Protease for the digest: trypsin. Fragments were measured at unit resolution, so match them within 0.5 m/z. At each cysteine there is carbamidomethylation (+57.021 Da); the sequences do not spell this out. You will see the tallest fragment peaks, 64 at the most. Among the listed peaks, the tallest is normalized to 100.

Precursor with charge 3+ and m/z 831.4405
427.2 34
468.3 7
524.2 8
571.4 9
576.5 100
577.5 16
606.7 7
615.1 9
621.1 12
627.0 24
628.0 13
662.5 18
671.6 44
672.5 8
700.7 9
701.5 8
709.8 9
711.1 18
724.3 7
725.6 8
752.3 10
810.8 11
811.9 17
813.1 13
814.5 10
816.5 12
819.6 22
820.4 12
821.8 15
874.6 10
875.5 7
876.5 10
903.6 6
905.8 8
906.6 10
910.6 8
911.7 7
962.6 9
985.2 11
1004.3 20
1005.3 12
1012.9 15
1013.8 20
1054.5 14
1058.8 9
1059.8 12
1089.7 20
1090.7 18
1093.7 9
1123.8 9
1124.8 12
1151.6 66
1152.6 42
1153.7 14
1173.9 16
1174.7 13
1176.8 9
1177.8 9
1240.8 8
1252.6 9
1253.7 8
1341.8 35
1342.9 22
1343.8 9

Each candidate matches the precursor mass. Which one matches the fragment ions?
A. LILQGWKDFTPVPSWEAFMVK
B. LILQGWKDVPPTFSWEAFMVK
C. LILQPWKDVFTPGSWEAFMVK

C
Matching the b and y ions to the spectrum gives 10 for A, 12 for B and 20 for C.

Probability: 99%
Peak identities:
524.2 → y_4
724.3 → y_6
910.6 → y_7
1054.5 → y_9
1151.6 → y_10
576.5 → y_10^2+
1252.6 → y_11
627.0 → y_11^2+
700.7 → y_12^2+
1012.9 → y_17^2+
468.3 → b_4
1093.7 → b_9
1240.8 → b_10
621.1 → b_10^2+
1341.8 → b_11
671.6 → b_11^2+
985.2 → b_17^2+
1058.8 → b_18^2+
1173.9 → b_20^2+
662.5 → b_11-H2O^2+
711.1 → b_12-H2O^2+
1152.6 → y_10 13C
1253.7 → y_11 13C
1342.9 → b_11 13C